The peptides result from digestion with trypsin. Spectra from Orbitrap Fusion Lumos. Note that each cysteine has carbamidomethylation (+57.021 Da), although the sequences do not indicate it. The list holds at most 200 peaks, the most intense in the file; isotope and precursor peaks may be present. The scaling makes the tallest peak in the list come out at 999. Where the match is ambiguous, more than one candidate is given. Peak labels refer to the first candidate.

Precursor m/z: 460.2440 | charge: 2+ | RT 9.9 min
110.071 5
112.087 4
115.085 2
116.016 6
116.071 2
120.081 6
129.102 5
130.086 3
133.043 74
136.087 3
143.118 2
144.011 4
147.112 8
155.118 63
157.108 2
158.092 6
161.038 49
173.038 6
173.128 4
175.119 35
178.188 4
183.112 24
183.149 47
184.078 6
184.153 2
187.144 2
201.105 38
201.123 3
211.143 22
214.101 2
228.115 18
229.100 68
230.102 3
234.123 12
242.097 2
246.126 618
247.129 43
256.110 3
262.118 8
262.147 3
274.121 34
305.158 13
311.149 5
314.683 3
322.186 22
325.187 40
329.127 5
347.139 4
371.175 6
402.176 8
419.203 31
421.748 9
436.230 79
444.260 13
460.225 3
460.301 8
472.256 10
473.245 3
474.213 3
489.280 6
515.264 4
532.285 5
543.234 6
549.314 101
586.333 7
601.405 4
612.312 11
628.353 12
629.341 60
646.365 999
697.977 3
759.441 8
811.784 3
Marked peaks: 175.119 [y1+ +R], 322.186 [y2+ +F], 436.230 [y3+ +N], 549.314 [y4+ +L], 646.365 [y5+ +P], 274.121 [b2+ +CL], 371.175 [b3+ +P], 157.108 [y1-H2O+], 158.092 [y1-NH3+], 305.158 [y2-NH3+], 419.203 [y3-NH3+], 532.285 [y4-NH3+], 629.341 [y5-NH3+], 256.110 [b2-H2O+], 133.043 [a1+], 246.126 [a2+], 183.149 [int. LP-CO], 211.143 [int. LP], 234.123 [int. NF-CO], 262.118 [int. NF], 325.187 [int. PLN], 472.256 [int. PLNF], 112.087 [immonium R-NH3], 120.081 [immonium F], 184.153 [int. LP-CO 13C], 247.129 [a2+ 13C]
Best hit: CLPLNFR
Reliability: 99%
Molecular formula: C41H66N12O10S; Theoretical neutral mass: 918.4746 Da; Mass error: -1.2 ppm